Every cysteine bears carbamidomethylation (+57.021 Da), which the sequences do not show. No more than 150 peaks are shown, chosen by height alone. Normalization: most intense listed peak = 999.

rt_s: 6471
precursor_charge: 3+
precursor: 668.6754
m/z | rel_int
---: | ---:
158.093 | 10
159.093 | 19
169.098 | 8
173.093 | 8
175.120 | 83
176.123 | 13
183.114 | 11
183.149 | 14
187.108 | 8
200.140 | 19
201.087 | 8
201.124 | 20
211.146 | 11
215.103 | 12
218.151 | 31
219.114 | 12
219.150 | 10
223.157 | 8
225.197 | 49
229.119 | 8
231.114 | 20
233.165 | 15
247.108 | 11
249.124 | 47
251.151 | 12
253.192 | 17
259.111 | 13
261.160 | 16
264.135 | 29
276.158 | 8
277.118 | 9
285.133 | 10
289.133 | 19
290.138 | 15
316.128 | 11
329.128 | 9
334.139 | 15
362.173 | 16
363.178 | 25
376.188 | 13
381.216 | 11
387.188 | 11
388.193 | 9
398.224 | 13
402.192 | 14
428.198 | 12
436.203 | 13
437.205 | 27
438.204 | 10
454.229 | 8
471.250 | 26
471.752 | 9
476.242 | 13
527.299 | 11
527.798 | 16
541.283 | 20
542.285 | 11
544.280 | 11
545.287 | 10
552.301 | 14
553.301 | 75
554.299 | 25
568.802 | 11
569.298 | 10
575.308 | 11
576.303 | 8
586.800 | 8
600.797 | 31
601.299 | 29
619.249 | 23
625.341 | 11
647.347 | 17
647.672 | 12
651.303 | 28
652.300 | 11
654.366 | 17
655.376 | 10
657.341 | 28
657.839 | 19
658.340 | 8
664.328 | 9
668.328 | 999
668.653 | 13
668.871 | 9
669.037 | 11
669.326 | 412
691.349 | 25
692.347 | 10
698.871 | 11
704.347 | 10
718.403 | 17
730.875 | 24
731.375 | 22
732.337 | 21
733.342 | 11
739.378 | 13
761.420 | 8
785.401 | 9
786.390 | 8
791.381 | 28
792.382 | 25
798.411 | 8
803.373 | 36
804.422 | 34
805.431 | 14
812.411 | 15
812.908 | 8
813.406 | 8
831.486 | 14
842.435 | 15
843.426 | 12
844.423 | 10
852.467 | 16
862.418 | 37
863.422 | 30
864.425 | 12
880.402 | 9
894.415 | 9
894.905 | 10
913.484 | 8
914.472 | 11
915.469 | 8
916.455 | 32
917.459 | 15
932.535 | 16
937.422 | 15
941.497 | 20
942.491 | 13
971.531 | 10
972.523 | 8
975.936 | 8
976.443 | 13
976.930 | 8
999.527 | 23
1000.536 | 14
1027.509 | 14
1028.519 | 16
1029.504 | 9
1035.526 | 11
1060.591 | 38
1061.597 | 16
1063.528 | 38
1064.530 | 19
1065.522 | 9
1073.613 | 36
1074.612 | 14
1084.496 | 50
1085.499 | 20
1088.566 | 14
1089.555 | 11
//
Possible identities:
#1 M(ox)RDEAIALFHLFYYAK	near certain
Molecular formula: C95H138N22O24S | Calculated mass: 2002.9975 Da | Backbone bonds with an ion: 10 of 15 | From protein: Arylphorin (733005, Q1HPP4) | Organism: Bombyx mori
Ions assigned:
- 200.14: y2-H2O
- 201.09: b3-H2O++
- 201.12: y2-NH3
- 218.15: y2
- 381.22: y3
- 398.22: int(LFH)
- 402.19: b7++
- 471.25: y7++
- 471.75: y7++ M+1
- 544.28: y4
- 545.29: int(FHLF)
- 600.80: b10++
- 601.30: b10++ M+1
- 619.25: b5
- 647.35: prec-CH4SO+++
- 657.34: b11++
- 657.84: b11++ M+1
- 658.34: b11++ M+2
- 691.35: y5
- 692.35: y5 M+1
- 730.88: b12++
- 731.38: b12++ M+1
- 732.34: b6
- 733.34: b6 M+1
- 739.38: b7-CH4SO
- 803.37: b7
- 812.41: b13++
- 812.91: b13++ M+1
- 813.41: b13++ M+2
- 842.44: y14-NH3++
- 852.47: b8-CH4SO
- 916.46: b8
- 917.46: b8 M+1
- 941.50: y7
- 999.53: b9-CH4SO
- 1000.54: b9-CH4SO M+1
- 1063.53: b9
- 1064.53: b9 M+1
- 1088.57: y8
Likely also present: IPCAVLMGANIASEVAEEK [z=3] - b2 211.15, y2 276.16, b5 541.28, y5 575.31, b6 654.37, y6 704.35, y7 791.38, y8 862.42, b10 1027.51, y10 1089.56

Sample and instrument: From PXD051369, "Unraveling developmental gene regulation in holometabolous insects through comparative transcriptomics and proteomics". Derived from Bombyx mori. Recorded for this sample: material: whole animal; time: pupa, day 3 post-pupation; stage: pupa. The digest was prepared with trypsin. The measurements used Orbitrap Exploris 480 as the mass spectrometer and HCD for fragmentation.